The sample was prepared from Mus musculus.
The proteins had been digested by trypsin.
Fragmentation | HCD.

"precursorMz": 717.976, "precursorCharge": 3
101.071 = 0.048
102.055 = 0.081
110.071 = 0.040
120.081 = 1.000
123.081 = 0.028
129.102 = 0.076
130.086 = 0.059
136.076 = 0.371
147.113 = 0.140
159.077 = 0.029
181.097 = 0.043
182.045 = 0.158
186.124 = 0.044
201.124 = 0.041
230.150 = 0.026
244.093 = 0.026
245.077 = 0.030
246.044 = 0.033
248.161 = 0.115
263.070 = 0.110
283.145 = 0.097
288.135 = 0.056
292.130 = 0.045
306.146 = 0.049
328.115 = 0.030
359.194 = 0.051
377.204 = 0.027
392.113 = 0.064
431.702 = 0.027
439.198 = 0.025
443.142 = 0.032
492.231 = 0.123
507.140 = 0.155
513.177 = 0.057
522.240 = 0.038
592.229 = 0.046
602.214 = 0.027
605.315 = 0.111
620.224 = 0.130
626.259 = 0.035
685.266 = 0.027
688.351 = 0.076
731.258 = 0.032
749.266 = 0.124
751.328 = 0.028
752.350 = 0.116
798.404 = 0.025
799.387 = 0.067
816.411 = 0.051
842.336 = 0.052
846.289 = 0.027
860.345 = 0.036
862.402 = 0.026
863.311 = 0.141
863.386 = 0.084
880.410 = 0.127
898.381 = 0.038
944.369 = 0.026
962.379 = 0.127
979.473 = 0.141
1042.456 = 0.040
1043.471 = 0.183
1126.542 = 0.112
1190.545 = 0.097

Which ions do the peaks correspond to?
147.113 is y1; 248.161 is y2; 377.204 is y3; 492.231 is y4; 605.315 is y5; 752.350 is y6; 880.410 is y7; 1043.471 is y8; 522.240 is y8^2+; 1190.545 is y9; 263.070 is b2; 392.113 is b3; 507.140 is b4; 620.224 is b5; 749.266 is b6; 863.311 is b7; 962.379 is b8; 129.102 is y1-18; 130.086 is y1-17; 230.150 is y2-18; 359.194 is y3-18; 688.351 is y6-64; 816.411 is y7-64; 862.402 is y7-18; 863.386 is y7-17; 431.702 is y7-18^2+; 979.473 is y8-64; 1126.542 is y9-64; 328.115 is b3-64; 443.142 is b4-64; 602.214 is b5-18; 685.266 is b6-64; 731.258 is b6-18; 846.289 is b7-17; 898.381 is b8-64; 944.369 is b8-18; 592.229 is a5; 244.093 is int EN; 245.077 is int ED; 292.130 is int YQ; 439.198 is int FYQ; 101.071 is imm Q; 102.055 is imm E; 120.081 is imm F; 136.076 is imm Y

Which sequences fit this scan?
{"DM(ox)EDLENVFYQM(ox)IDETK": 0.99}

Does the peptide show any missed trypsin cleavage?
No missed cleavages.

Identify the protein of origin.
Complement factor B (Cfb, P04186), residues 454 to 470 (shared; other genes: 1).

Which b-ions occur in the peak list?
b2, b3, b4, b5, b6, b7 and b8.